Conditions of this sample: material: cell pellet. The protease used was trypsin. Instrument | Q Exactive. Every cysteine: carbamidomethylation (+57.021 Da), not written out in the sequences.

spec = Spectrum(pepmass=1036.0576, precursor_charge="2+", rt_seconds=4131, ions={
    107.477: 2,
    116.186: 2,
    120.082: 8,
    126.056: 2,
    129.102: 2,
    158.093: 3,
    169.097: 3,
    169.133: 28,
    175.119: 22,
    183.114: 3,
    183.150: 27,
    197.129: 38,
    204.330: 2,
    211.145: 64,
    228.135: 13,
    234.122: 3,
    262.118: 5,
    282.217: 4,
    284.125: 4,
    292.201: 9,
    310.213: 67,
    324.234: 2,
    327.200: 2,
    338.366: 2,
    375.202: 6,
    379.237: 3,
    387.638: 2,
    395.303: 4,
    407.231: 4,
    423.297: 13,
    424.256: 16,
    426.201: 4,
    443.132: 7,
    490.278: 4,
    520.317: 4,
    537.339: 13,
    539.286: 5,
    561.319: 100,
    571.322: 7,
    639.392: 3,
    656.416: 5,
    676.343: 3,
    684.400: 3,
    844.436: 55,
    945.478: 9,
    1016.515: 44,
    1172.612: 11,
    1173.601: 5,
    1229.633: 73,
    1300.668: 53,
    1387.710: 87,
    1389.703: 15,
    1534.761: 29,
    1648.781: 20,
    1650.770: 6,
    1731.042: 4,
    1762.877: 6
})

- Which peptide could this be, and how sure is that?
  1) LPVLNFSAGGVATPADAALMR	0.99

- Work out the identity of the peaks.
  Imm-F 120.082; y1-17 158.093; internal-PA 169.097; internal-PV-28 169.133; y1 175.119; a2 183.150; internal-PV 197.129; b2 211.145; internal-LN 228.135; internal-NF-28 234.122; internal-NF 262.118; a3 282.217; internal-PAD 284.125; b3-18 292.201; b3 310.213; internal-LNF 375.202; a4 395.303; b4 423.297; internal-PVLN 424.256; internal-PADAA 426.201; y4 490.278; b5-17 520.317; b5 537.339; internal-PADAAL 539.286; y5 561.319; internal-PVLNF 571.322; a6 656.416; y6 676.343; b6 684.400; y8 844.436; y9 945.478; y10 1016.515; y12 1172.612; y13 1229.633; y14 1300.668; y15 1387.710; y16 1534.761

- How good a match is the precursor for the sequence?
  Theoretical m/z = 1036.0539, thus error = +3.6 ppm.

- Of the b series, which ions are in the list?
  b2, b3, b4, b5 and b6.